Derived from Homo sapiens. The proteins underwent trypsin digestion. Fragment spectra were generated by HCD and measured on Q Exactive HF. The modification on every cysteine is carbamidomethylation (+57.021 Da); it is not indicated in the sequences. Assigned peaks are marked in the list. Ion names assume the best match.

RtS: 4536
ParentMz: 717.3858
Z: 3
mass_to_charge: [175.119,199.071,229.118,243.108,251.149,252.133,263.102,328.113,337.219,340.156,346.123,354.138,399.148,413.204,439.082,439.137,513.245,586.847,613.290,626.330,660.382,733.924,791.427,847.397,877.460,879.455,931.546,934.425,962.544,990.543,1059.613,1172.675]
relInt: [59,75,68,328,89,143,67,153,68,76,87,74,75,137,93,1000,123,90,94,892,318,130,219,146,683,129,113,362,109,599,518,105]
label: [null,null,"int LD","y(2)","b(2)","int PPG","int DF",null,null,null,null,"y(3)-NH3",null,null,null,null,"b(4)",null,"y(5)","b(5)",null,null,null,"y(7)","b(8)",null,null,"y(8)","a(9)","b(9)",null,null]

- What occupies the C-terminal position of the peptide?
  That is serine (S).

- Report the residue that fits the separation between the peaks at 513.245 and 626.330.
  The gap equals 113.085 and corresponds to leucine or isoleucine (L/I), which has a residue mass of 113.084.

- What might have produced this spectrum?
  {"HLDFLPPGLLLSAYLEQHS": "almost certain"}

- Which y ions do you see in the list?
  y2, y5, y7 and y8.

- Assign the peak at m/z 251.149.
  The peak at m/z 251.149 is b(2): the first 2 residues (HL), charge 1+.

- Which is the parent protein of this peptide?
  R3H domain-containing protein 4 (R3HDM4, Q96D70), residues 250 to 268.

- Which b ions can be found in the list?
  b2, b4, b5, b8 and b9.